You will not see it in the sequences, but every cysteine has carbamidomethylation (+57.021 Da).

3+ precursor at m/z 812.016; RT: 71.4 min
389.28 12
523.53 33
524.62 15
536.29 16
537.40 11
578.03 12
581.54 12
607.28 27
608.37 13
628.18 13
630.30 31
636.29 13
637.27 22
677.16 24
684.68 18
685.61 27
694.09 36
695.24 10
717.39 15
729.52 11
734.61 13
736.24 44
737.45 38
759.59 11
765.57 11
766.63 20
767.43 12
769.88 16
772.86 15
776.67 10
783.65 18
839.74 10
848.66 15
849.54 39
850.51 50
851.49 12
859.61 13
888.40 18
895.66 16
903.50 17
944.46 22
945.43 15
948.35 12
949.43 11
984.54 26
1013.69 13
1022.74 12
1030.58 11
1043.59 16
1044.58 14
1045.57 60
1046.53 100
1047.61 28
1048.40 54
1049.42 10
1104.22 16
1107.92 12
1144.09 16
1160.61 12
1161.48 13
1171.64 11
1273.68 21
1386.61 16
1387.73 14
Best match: NLSDASEGELQEICEEYYER
Conf.: 0.99
Formula: C101H152N26O42S
Share of listed intensity explained: 28%
Backbone bonds with an ion: 9 of 19
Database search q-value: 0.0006
Source protein: Troponin I (wupA, P36188)
Residues: 144-163
Taxon: Drosophila melanogaster
Stretches of unproven order: S3-E7, G8-E9, L10-E12, Y18-R20
Peak labels:
389.28 12 none
523.53 33 none
524.62 15 none
536.29 16 none
537.40 11 none
578.03 12 none
581.54 12 none
607.28 27 none
608.37 13 none
628.18 13 none
630.30 31 y4
636.29 13 none
637.27 22 b12++
677.16 24 none
684.68 18 none
685.61 27 none
694.09 36 b13++
695.24 10 none
717.39 15 b7
729.52 11 none
734.61 13 none
736.24 44 none
737.45 38 none
759.59 11 none
765.57 11 none
766.63 20 y11++
767.43 12 none
769.88 16 none
772.86 15 none
776.67 10 none
783.65 18 none
839.74 10 none
848.66 15 none
849.54 39 none
850.51 50 y13-H2O++
851.49 12 none
859.61 13 y13++
888.40 18 y6
895.66 16 none
903.50 17 none
944.46 22 none
945.43 15 none
948.35 12 none
949.43 11 none
984.54 26 b17++
1013.69 13 none
1022.74 12 none
1030.58 11 none
1043.59 16 none
1044.58 14 none
1045.57 60 none
1046.53 100 none
1047.61 28 none
1048.40 54 y7
1049.42 10 y7 isotope
1104.22 16 y18++
1107.92 12 none
1144.09 16 none
1160.61 12 y19++
1161.48 13 y8
1171.64 11 none
1273.68 21 none
1386.61 16 b13
1387.73 14 b13 isotope

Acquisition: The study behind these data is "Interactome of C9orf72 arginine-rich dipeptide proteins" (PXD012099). Sample origin: Drosophila melanogaster. Sample details: material: brain (adult neurons); genotype: elavGS-driven polyPR (90-100 repeats) with GSTAP tag; treatment: bait: polyPR; extract: tandem affinity purification (GSTAP). Digestion was done with trypsin. Setup: LTQ Orbitrap Velos, CID. Low-resolution MS/MS; allow 0.5 m/z on fragment masses.